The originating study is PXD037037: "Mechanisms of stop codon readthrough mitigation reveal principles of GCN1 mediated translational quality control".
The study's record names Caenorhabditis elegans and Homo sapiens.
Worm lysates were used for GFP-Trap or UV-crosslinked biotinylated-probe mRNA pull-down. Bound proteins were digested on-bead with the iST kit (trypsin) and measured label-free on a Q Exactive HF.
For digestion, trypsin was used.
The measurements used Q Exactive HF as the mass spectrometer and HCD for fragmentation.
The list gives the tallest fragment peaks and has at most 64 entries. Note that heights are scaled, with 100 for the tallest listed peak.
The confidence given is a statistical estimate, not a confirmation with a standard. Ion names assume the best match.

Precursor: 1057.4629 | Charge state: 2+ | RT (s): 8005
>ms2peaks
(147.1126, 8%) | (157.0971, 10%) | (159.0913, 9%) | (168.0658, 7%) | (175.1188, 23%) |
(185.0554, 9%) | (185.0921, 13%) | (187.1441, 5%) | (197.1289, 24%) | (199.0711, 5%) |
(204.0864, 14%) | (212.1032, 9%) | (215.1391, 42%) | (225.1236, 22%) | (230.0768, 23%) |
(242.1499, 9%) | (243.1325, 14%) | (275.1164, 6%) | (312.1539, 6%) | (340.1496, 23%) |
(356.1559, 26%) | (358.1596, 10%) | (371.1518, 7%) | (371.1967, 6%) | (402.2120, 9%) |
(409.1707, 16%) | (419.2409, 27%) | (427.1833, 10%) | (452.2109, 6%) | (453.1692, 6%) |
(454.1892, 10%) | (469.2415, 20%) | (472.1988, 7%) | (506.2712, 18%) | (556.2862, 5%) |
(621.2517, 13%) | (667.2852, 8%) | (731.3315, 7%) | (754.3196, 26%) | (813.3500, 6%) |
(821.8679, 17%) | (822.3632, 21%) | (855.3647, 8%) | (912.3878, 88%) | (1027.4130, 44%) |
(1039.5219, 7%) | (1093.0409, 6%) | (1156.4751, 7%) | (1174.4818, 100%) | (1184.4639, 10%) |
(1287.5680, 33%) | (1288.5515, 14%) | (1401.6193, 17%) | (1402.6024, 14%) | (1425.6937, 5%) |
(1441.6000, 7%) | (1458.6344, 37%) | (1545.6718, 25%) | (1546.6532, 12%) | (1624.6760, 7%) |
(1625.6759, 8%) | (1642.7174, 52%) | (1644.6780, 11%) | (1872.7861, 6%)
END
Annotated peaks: no assignments
Match: none found
Neutral mass: 2112.911 Da